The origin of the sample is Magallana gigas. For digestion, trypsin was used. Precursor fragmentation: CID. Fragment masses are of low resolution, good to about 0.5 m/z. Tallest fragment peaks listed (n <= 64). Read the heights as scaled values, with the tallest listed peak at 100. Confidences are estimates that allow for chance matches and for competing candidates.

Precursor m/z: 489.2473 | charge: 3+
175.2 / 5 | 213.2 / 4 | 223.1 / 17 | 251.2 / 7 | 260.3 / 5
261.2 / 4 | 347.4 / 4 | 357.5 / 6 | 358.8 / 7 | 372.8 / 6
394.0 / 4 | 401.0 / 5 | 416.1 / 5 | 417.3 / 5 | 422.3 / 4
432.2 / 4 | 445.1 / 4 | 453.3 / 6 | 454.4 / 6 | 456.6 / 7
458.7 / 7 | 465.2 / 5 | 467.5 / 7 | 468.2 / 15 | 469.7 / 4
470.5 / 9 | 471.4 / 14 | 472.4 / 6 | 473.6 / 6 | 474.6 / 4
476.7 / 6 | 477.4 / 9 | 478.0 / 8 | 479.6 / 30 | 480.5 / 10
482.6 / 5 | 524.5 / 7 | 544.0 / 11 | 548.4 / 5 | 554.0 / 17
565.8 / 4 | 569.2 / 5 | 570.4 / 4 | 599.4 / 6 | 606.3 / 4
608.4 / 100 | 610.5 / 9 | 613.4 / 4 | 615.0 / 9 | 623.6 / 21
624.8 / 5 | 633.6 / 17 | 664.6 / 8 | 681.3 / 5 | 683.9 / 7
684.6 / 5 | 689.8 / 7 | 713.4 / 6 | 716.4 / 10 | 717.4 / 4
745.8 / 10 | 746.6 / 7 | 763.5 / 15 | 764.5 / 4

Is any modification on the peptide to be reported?
No modification to report.

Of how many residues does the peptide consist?
The peptide has 12 residues.

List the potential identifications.
1) SYEDQVKEQALR [0.99]

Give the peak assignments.
mz,ion
175.2,y1
223.1,a2
251.2,b2
477.4,y8-H2O²⁺ or b4-H2O
544.0,y9²⁺
608.4,y10²⁺

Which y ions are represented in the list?
y1, y9 and y10.

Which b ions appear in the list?
b2.